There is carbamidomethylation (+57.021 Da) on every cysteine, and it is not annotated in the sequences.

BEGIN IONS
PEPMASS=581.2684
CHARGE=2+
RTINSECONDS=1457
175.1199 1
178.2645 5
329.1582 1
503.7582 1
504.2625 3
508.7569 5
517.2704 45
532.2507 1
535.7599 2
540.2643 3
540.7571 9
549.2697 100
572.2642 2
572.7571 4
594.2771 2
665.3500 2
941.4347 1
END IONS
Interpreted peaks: {"175.1199": "y1", "594.2771": "b5", "504.2625": "y4-64", "549.2697": "parent-64^2", "572.2642": "parent-18^2", "572.7571": "parent-17^2"}
Peptide candidates:
#1 RGNHEVM(+15.99)M(+15.99)R: 90%
Mass error: +3.7 ppm | Cleavages seen: 2 of 8 | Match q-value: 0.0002 | Taxon: Rhizobium etli | Neutral mass: 1160.522 Da | Residues the ladder does not order: R1-E5, V6-M8

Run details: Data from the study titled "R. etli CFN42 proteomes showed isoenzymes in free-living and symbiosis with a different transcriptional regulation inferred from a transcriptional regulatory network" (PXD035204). The sample was prepared from Rhizobium etli CFN 42. Sample conditions: strain: CFN42; material: bacteroids from root nodules; setting: symbiosis with Phaseolus vulgaris; time: 18 days post-inoculation. The proteins underwent trypsin digestion. The peptide ions were fragmented by HCD; the mass spectrometer was LTQ.